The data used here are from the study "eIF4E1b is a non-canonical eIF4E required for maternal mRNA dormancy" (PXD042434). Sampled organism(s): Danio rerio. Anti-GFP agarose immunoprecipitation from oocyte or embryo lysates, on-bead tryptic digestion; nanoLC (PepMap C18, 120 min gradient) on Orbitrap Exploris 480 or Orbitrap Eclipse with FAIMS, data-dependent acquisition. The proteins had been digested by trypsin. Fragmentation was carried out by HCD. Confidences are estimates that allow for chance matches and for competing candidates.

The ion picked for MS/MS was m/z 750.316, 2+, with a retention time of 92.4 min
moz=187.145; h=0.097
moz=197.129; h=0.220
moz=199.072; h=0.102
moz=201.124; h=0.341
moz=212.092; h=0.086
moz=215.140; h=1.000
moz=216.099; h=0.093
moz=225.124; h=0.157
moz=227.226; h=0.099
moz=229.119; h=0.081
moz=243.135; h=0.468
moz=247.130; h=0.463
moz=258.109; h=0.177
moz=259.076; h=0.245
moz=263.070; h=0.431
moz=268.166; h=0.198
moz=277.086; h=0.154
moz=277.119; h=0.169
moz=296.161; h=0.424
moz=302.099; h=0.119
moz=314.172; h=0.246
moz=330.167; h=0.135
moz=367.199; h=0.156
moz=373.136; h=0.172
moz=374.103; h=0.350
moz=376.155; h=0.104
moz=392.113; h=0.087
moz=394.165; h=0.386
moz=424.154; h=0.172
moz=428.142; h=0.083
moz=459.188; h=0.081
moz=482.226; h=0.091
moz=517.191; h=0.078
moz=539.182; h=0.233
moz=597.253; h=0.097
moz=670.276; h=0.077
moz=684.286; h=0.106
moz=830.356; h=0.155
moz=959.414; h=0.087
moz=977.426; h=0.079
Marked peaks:
* 247.13 = y2 +DI
* 394.17 = y3 +M(+15.99)
* 670.28 = y5 +FE
* 243.14 = b2 +EL
* 314.17 = b3 +A
* 830.36 = b8
* 977.43 = b9 +F
* 229.12 = y2-H2O
* 330.17 = y3-CH4SO
* 376.16 = y3-H2O
* 225.12 = b2-H2O
* 296.16 = b3-H2O
* 367.20 = b4-H2O
* 482.23 = b5-H2O
* 597.25 = b6-H2O
* 684.29 = b7-H2O
* 959.41 = b9-H2O
* 215.14 = a2
* 216.10 = int SQ
* 258.11 = int AAD
* 259.08 = int EM(+15.99)-H2O
* 263.07 = int M(+15.99)D
* 277.09 = int EM(+15.99)
* 277.12 = int FE
* 302.10 = int ADD
* 373.14 = int AADD
* 374.10 = int EM(+15.99)D-H2O
* 392.11 = int EM(+15.99)D
* 424.15 = int FEM(+15.99)
* 539.18 = int FEM(+15.99)D
First choice: ELAADDSQFEM(+15.99)DI [99%]
Modifications: oxidation on M11
Molecular formula: C62H94N14O27S
Bonds covered: 6 of 12
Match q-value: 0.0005
Protein's organism: Danio rerio